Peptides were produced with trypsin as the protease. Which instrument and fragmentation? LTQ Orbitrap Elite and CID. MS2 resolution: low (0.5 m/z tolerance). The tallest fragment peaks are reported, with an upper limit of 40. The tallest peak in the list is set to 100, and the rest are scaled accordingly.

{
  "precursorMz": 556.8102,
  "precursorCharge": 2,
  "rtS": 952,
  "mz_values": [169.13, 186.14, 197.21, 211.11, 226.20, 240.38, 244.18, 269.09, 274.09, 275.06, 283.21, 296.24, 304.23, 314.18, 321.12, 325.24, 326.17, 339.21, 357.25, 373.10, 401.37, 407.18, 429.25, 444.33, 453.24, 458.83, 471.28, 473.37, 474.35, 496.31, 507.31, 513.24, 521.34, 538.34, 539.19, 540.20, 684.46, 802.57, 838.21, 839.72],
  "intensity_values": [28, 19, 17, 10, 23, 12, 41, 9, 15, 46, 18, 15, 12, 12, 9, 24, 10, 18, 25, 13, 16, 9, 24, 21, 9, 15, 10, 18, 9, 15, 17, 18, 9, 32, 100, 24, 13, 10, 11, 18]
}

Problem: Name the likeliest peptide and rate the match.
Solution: VPNGKNLDAGK (near certain, 99%)

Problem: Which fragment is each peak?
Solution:
275.06,y3
802.57,y8
458.83,y9++
507.31,y10++
197.21,b2
496.31,b5
186.14,y2-H2O
169.13,a2
283.21,a3
373.10,y4-NH3 or y7++

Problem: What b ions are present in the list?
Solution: b2 and b5.

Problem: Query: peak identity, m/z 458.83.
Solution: m/z: 458.83 | Ion: y9++ | Description: the last 9 residues (NGKNLDAGK), charge 2+